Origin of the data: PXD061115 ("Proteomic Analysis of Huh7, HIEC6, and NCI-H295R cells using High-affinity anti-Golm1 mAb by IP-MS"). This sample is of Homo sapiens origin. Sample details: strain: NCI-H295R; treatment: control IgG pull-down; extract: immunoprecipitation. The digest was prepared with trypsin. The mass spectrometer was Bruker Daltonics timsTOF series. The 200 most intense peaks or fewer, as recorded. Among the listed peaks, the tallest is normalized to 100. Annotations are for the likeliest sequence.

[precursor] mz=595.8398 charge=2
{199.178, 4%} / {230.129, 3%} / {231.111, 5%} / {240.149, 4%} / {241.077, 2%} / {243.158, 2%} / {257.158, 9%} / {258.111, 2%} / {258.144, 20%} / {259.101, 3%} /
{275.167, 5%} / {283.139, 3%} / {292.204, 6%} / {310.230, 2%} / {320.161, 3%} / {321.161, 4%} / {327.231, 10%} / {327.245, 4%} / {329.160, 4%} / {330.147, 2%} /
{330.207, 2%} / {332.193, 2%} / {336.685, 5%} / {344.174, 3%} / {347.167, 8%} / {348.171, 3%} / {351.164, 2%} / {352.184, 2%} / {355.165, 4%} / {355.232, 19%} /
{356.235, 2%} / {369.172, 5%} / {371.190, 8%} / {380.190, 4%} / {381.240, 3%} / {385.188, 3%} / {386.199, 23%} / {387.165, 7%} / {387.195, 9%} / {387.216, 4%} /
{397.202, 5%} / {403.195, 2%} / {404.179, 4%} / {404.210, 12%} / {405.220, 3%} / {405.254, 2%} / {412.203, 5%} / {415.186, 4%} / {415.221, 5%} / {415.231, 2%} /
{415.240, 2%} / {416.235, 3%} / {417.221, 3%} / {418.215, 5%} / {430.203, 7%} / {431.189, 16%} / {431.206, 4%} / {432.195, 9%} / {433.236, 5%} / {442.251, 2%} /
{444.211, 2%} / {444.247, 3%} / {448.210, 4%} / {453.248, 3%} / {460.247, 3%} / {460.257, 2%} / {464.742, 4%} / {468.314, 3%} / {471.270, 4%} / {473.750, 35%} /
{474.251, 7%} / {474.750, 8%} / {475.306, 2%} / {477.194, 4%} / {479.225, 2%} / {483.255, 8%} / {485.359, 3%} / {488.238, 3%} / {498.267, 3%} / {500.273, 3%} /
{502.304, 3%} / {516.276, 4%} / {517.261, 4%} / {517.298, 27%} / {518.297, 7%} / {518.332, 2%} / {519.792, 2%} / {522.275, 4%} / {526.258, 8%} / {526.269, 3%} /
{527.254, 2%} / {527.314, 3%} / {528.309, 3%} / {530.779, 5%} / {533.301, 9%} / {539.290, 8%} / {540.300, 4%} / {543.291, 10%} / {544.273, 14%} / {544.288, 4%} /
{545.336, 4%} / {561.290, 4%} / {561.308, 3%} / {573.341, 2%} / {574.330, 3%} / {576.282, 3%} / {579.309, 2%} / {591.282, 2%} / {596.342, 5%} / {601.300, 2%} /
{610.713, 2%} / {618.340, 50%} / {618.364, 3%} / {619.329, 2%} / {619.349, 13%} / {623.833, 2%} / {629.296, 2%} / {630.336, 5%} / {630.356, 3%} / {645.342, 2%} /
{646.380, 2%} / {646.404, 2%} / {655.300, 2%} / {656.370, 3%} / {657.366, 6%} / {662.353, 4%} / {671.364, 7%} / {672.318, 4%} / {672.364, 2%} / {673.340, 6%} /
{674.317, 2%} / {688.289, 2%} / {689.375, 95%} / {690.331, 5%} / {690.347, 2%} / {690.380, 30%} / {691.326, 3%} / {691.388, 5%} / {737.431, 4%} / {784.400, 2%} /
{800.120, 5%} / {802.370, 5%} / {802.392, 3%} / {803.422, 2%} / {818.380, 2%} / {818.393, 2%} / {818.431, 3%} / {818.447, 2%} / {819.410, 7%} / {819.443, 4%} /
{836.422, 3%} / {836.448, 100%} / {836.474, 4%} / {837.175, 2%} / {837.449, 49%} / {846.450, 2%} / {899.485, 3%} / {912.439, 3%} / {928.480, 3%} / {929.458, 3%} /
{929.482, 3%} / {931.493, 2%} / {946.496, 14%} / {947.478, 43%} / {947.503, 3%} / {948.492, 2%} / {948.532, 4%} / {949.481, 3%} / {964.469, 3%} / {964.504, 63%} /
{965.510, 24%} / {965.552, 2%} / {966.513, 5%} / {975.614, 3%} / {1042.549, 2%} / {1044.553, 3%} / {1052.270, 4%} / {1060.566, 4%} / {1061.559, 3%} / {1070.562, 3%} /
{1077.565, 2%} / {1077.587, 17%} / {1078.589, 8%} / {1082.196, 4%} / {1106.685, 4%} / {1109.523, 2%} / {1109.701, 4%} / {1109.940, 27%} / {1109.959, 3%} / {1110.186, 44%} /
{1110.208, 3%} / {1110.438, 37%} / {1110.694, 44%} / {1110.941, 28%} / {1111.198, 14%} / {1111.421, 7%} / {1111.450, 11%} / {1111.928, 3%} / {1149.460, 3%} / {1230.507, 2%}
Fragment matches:
275.17	y2
404.21	y3
517.30	y4
618.34	y5
689.38	y6
836.45	y7
964.50	y8
1077.59	y9
539.29	y9++
355.23	b3
502.30	b4
573.34	b5
1044.55	b9
257.16	y2-H2O
258.14	y2-NH3
386.20	y3-H2O
387.20	y3-NH3
500.27	y4-NH3
671.36	y6-H2O
336.69	y6-NH3++
818.43	y7-H2O
819.41	y7-NH3
946.50	y8-H2O
947.48	y8-NH3
473.75	y8-H2O++
1060.57	y9-NH3
530.78	y9-NH3++
656.37	b6-H2O
657.37	b6-NH3
899.49	b8-NH3
199.18	a2
327.25	a3
320.16	internal FAT
347.17	internal QFA
371.19	internal LEQ
348.17	internal QFA iso1
356.24	b3 iso1
474.25	y8-H2O++ iso1
518.30	y4 iso1
619.35	y5 iso1
672.36	y6-H2O iso1
690.38	y6 iso1
691.39	y6 iso2
837.45	y7 iso1
947.50	y8-H2O iso1
965.51	y8 iso1
966.51	y8 iso2
1078.59	y9 iso1
Match: ILQFATLEQK
Confidence: confident
PTMs: none | Formula: C55H91N13O16 | Cleavages seen: 9 of 9 | From protein: GAS2-like protein 3 (GAS2L3, Q86XJ1) | Residues whose order the peaks leave open: none